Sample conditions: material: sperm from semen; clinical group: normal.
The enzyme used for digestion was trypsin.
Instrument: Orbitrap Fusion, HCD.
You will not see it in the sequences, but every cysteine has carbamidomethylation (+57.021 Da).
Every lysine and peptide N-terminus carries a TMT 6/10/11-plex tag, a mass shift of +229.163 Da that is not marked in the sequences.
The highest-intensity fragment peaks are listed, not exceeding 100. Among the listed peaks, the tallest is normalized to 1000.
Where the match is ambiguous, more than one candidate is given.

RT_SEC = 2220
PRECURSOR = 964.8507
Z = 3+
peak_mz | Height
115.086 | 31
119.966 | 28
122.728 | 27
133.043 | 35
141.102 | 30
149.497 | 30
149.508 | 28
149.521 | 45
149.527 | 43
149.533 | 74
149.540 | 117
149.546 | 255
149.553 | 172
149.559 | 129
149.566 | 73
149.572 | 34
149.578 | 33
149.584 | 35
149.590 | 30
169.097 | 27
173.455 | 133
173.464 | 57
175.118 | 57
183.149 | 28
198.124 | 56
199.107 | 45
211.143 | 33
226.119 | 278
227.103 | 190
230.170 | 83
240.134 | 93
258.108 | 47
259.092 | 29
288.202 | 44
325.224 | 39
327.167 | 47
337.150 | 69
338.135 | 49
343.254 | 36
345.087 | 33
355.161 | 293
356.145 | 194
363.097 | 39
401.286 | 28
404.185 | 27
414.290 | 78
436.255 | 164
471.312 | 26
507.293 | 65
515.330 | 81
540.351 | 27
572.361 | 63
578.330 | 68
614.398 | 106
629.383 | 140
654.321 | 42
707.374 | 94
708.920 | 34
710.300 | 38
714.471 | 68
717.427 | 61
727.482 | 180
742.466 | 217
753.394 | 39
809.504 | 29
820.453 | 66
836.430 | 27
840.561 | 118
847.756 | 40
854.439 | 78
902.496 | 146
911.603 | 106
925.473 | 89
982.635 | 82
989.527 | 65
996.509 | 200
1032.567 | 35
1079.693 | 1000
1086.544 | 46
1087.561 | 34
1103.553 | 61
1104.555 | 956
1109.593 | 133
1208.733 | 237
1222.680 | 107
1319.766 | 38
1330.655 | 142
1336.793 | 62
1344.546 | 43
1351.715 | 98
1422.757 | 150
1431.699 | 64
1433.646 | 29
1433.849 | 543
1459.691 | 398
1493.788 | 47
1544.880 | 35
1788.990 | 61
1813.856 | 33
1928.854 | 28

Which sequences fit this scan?
LAGTGLCSDPEEPQEPAAIIVNLLR 99%

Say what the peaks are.
1079.693 is y10; 1104.555 is b9; 1433.849 is y13; 1459.691 is b12; 355.161 is internal-EPQ; 226.119 is internal-PQ; 1208.733 is y11; 742.466 is b6; 356.145 is internal-PEE; 227.103 is internal-PE; 727.482 is y6; 902.496 is b7; 1330.655 is b11; 629.383 is b5; 840.561 is y7; 614.398 is y5; 911.603 is y8; 240.134 is internal-PAA; 230.170 is tag ion; 982.635 is y9; 515.330 is y4; 414.290 is b2; 337.150 is internal-EPQ-H2O; 714.471 is a6; 989.527 is b8; 1431.699 is a12; 572.361 is b4; 1336.793 is y12; 717.427 is y13++; 1788.990 is y16; 175.118 is y1; 198.124 is internal-PQ-CO; 338.135 is internal-PEE-H2O; 258.108 is internal-QE; 1086.544 is b9-H2O; 199.107 is internal-PE-CO; 288.202 is y2; 363.097 is internal-CSD; 710.300 is internal-PEEPQE; 1319.766 is y12-NH3; 343.254 is b1; 1544.880 is y14-H2O; 133.043 is imm. C(cam); 708.920 is y13-NH3++; 345.087 is internal-CSD-H2O; 1813.856 is b15; 141.102 is internal-PA-CO; 259.092 is internal-EE; 401.286 is y3; 540.351 is y10++; 169.097 is internal-PA; 471.312 is b3

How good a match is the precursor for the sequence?
The expected m/z is 964.8495, making the error +1.3 ppm.

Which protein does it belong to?
NLR family member X1 (NLRX1, Q86UT6), residues 253 to 277.